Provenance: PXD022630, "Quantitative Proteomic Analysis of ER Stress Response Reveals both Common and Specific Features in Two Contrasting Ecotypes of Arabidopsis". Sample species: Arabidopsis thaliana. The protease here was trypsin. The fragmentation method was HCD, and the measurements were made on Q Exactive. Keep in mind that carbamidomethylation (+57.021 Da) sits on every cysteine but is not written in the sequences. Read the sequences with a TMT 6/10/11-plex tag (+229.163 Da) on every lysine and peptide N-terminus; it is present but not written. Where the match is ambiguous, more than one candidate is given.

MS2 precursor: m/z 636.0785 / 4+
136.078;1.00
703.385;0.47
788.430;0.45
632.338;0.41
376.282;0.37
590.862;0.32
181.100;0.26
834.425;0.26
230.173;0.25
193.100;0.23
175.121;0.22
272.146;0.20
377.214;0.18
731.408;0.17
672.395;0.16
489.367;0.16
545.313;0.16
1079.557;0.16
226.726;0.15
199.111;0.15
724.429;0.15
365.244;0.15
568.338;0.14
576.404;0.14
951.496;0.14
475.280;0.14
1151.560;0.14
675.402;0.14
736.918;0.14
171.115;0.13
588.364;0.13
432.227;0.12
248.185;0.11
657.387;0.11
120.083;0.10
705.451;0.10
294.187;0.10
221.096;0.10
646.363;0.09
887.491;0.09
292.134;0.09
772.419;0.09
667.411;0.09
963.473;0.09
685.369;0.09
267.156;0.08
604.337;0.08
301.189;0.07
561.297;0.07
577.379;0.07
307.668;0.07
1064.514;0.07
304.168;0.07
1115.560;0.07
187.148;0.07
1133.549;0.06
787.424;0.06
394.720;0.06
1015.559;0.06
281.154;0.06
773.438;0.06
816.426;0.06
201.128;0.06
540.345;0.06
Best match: M(ox)PSAVGYQPTLSTEMGTLQER - confident, 99%
Mods: oxidation on M1 | Monoisotopic mass: 2540.2454 Da | Precursor error: +15.5 ppm | Matched intensity: 64% | Bonds covered: 17 of 20 | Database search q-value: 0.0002 | Organism: Arabidopsis thaliana
Fragment matches: y1+ 175.121, y2+ 304.168, y3+ 432.227, y4+ 545.313, y5+ 646.363, y6+ 703.385, y7+ 834.425, y8+ 963.473, y9+ 1064.514, y10+ 1151.560, b1+ 377.214, b3+ 561.297, b4+ 632.338, b5+ 731.408, b6+ 788.430, b7+ 951.496, b8+ 1079.557, y6-H2O+ 685.369, y10-H2O+ 1133.549, b4-CH4SO+ 568.338, b5-CH4SO+ 667.411, b6-CH4SO+ 724.429, b7-CH4SO+ 887.491, b8-CH4SO+ 1015.559, a4+ 604.337, internal AV 171.115, internal PT-H2O 181.100, internal GY-CO 193.100, internal PT 199.111, internal LS 201.128, internal GY 221.096, internal YQ 292.134, imm. Y 136.078, tag ion 230.173